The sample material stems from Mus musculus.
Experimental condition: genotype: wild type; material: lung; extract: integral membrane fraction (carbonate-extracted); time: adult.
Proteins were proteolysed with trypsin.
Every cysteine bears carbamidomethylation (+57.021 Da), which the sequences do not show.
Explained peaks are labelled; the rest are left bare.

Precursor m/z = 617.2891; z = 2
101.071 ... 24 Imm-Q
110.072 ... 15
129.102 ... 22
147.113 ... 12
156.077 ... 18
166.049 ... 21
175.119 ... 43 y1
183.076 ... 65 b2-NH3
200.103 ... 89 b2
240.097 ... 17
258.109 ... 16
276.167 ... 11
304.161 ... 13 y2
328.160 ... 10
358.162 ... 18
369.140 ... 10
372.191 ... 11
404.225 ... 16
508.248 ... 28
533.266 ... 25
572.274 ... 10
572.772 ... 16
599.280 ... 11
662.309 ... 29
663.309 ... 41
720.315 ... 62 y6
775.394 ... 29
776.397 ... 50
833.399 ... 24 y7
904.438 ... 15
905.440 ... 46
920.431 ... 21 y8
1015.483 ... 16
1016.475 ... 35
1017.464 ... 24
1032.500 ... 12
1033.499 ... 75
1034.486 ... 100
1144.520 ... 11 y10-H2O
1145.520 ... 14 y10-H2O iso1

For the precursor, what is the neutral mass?
First m/z − 1.00728, then × 2: 1232.564 Da.

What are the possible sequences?
AQNSLGTEEER
P(correct): 99%
Likely also present: AQQELEEQTR, 2+, precursor 616.30. Ions: y2 276.167, b3 328.160, y3 404.225, y4 533.266, y5 662.309, y6 775.394, y7 904.438, y8 1032.500